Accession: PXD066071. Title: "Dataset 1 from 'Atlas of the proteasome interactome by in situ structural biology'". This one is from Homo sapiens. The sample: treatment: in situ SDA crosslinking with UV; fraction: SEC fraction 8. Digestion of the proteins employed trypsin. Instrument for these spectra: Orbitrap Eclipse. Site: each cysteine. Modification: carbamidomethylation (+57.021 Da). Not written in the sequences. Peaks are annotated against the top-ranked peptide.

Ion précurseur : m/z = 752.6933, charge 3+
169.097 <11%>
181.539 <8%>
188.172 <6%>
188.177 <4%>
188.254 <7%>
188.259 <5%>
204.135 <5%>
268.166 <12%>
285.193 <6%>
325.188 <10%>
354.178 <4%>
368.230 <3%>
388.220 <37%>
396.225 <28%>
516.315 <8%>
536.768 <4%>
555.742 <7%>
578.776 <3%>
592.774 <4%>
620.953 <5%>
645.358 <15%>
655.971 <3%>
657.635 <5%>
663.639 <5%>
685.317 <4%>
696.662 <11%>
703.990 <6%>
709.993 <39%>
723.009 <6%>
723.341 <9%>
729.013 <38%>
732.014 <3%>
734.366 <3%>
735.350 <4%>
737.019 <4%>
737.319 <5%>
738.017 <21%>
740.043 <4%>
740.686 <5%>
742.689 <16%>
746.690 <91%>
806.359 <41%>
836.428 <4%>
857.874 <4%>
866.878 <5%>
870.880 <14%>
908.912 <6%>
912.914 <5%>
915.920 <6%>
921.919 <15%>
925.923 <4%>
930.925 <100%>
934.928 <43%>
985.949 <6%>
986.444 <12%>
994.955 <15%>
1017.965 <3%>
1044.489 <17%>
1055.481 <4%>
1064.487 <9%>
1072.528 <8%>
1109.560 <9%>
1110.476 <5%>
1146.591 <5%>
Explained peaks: 169.10 is b2; 204.14 is y2; 268.17 is b3; 325.19 is int PVQ; 354.18 is int QPQ; 368.23 is a4; 388.22 is y4; 396.23 is b4; 516.32 is y5; 555.74 is y11^2; 645.36 is y6; 663.64 is y20^3; 696.66 is y21^3; 729.01 is y22^3; 746.69 is parent-18^3; 836.43 is b8; 921.92 is y19-18^2; 925.92 is b19-18^2; 930.93 is y19^2; 934.93 is b19^2; 985.95 is y20-18^2; 986.44 is y20-17^2; 994.96 is y20^2; 1017.97 is b21-18^2; 1044.49 is y21^2; 1055.48 is b22^2; 1110.48 is y11; 1146.59 is b12
Peptide call: APVQPQQSPAAAPGGTDEKPSGK, carrying a potassium ion in place of a proton (+37.956 Da) at an undetermined site (confidence 40%)
Observed mass: 2255.058 Da